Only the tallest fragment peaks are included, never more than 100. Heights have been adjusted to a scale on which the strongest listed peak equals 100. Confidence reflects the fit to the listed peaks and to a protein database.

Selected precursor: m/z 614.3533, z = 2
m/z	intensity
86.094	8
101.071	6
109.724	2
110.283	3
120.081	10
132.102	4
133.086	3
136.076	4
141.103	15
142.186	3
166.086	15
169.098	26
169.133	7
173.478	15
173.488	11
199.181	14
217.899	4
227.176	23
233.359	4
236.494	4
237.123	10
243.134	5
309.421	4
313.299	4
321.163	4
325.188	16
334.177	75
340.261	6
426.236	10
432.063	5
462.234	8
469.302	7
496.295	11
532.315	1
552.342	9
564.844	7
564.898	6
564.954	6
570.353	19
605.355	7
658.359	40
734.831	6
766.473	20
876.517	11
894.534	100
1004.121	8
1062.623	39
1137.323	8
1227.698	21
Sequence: LLLETPVQPAF
Estimated confidence: high, 99%
Modified residues: none
Precursor error: +0.8 ppm
Share of listed intensity explained: 79%
Neutral mass: 1226.692 Da
Residues whose order the peaks leave open: P6-V7
Peak assignments: {"b8": 894.53, "y3": 334.18, "y6": 658.36, "b10": 1062.62, "internal-PA": 169.10, "b2": 227.18, "precursor": 1227.70, "b7": 766.47, "b5": 570.35, "internal-PVQ": 325.19, "y1": 166.09, "internal-PA-CO": 141.10, "a2": 199.18, "b8-H2O": 876.52, "F immonium": 120.08, "internal-TPVQ": 426.24, "y2": 237.12, "b5-H2O": 552.34, "L/I immonium": 86.09, "y4": 462.23, "precursor-H2O^2+": 605.36, "b4": 469.30, "Q immonium": 101.07, "b3": 340.26, "internal-LE": 243.13}

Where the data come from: Derived from Homo sapiens. The sample: run type: fraction series; strain: SK-N-MC expressing HLA-A*02:01; material: cells; health: Ewing sarcoma; treatment: untreated; extract: HLA class I peptides (bb7.2 immunoprecipitation); fraction: 1. No protease was added before measurement. Recorded on Orbitrap Fusion.